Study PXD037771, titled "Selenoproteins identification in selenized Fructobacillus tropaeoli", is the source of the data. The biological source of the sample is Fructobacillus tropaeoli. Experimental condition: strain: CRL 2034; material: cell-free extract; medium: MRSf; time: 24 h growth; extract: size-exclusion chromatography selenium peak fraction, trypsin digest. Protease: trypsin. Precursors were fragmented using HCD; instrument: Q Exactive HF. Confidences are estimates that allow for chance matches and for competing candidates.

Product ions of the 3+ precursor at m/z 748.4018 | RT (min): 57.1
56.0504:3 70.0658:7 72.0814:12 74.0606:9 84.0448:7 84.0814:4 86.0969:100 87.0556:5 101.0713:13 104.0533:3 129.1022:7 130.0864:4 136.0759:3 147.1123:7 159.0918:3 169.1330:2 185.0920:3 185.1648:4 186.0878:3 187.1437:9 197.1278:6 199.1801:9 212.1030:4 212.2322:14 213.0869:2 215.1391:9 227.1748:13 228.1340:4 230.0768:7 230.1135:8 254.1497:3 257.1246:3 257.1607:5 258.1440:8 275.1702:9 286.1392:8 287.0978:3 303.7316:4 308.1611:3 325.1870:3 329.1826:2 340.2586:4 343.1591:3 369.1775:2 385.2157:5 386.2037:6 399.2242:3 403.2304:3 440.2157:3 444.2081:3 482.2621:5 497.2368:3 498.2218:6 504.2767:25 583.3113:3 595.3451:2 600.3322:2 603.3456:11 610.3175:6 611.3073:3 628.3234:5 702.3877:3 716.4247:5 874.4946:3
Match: QTIDGILTLNDGQGTLVTQQK
P(correct): 90%
Next best: none close
Molecular formula: C95H163N27O35
Calculated monoisotopic mass: 2242.1805 Da
Precursor error: +1.4 ppm
Backbone bonds with an ion: 9 of 20
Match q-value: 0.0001
Neutral mass: 2242.184 Da
Assigned peaks:
72.08	imm. V
74.06	y1 2+
84.04	imm. Q-NH3
84.08	imm. K-NH3
86.10	imm. L/I
87.06	imm. N
101.07	a1
129.10	y1-H2O
130.09	y1-NH3
147.11	y1
186.09	internal-GQ
187.14	internal-TI-CO
197.13	internal-TI-H2O
199.18	internal-IL-CO
212.10	b2-H2O
213.09	b2-NH3
215.14	internal-TI
227.17	internal-IL
228.13	internal-LN
230.08	internal-ND
230.11	b2
257.12	internal-QQ
257.16	y2-H2O
258.14	y2-NH3
275.17	y2
286.14	internal-IDG
287.10	internal-NDG
325.19	b3-H2O
329.18	internal-TLN
343.16	internal-LND
385.22	y3-H2O
386.20	y3-NH3
399.22	internal-IDGI
403.23	y3
440.22	b4-H2O
444.21	internal-TLND
497.24	b5-H2O
498.22	b5-NH3
504.28	y4
600.33	a6
603.35	y5
610.32	b6-H2O
611.31	b6-NH3
628.32	b6
716.42	y6
874.49	y8